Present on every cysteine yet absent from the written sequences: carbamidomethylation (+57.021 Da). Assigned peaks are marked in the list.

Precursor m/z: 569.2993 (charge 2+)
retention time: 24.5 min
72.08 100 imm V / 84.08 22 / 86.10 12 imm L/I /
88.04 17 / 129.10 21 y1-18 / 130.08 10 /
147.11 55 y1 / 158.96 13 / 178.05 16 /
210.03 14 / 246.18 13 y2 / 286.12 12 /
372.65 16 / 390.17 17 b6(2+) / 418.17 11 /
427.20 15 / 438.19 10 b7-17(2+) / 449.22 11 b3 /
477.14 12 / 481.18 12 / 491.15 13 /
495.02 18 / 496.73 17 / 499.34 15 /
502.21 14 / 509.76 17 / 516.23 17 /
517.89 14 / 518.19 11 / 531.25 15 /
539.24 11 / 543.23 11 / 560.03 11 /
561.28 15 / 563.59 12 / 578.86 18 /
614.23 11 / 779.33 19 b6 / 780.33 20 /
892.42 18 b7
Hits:
- RYETNDLVK (confidence 99%)
Formula: C49H80N14O17
Calculated monoisotopic mass: 1136.5826 Da
Bonds covered: 4 of 8
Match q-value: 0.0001
Source protein: Metal-dependent carboxypeptidase (HFX_0384, I3R1L0)
Location: 468-476
Species: Haloferax mediterranei
Observed mass: 1136.584 Da
Order not fixed by the main ion series: R1-E3, T4-D6

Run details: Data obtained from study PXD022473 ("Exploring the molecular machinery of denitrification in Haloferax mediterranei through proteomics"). The sample material stems from Haloferax mediterranei ATCC 33500. Sample conditions: strain: R-4 (ATCC 33500); material: membrane fraction (detergent micelles); genotype: wild type; treatment: anaerobic with 50 mM nitrate (denitrifying); time: 6 days anaerobic incubation; medium: 20% salt water with 0.5% yeast extract; extract: Triton X-100 solubilised membrane proteins; method: reversed-phase peptide LC, positive ESI QTOF, Auto MS/MS. Protein digestion was performed with trypsin. Fragmentation technique: CID.